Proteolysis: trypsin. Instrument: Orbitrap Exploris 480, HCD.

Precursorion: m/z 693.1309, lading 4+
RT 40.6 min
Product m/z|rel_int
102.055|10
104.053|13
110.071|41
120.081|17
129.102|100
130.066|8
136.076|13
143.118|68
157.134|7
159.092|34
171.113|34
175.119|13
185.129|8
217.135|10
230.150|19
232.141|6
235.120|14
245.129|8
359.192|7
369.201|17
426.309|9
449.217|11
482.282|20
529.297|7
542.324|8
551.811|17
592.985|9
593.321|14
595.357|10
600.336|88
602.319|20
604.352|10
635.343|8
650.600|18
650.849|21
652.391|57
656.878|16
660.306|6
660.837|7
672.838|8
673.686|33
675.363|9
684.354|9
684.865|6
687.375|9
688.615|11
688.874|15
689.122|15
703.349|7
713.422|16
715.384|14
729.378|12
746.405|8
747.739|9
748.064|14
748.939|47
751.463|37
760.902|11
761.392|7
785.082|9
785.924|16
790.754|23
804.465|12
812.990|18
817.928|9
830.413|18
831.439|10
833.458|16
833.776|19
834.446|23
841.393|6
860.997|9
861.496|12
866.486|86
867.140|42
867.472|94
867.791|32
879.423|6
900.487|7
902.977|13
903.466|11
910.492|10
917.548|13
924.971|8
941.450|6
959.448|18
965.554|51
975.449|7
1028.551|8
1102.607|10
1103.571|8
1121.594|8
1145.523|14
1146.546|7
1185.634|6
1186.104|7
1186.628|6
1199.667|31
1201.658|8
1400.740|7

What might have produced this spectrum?
AVTKEWDEWKALLPHVDVGLLHGR
Confidence: 0.99
Runners-up: -

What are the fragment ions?
102.055 immonium E | 110.071 immonium H | 143.118 a2 | 157.134 internal AL-CO | 159.092 immonium W | 171.113 b2 | 175.119 y1 | 185.129 internal AL | 230.150 internal TK | 232.141 y2 | 235.120 internal PH | 359.192 internal TKE | 369.201 y3 | 426.309 internal KALL | 449.217 internal PHVD | 482.282 y4 | 529.297 b5 | 542.324 y15+++ | 551.811 y10++ | 600.336 y11++ | 602.319 b15+++ | 604.352 y16+++ | 635.343 b16+++ | 650.600 y22++++ | 650.849 y22++++ isotope | 652.391 y6 | 656.878 y12++ | 672.838 b11++ | 673.686 b17+++ | 688.615 prec-H2O++++ | 688.874 prec-NH3++++ | 689.122 prec-NH3++++ isotope | 713.422 y13++ | 715.384 b6 | 729.378 b12++ | 747.739 y19+++ | 748.939 y14++ | 751.463 y7 | 785.924 b13++ | 790.754 y20+++ | 804.465 y15-NH3++ | 812.990 y15++ | 830.413 b7 | 833.458 y21+++ | 834.446 b14++ | 866.486 y8 | 867.140 y22+++ | 867.472 y22+++ isotope | 902.977 b15++ | 941.450 b8-H2O | 959.448 b8 | 965.554 y9 | 1102.607 y10 | 1145.523 b9 | 1185.634 y20++ | 1199.667 y11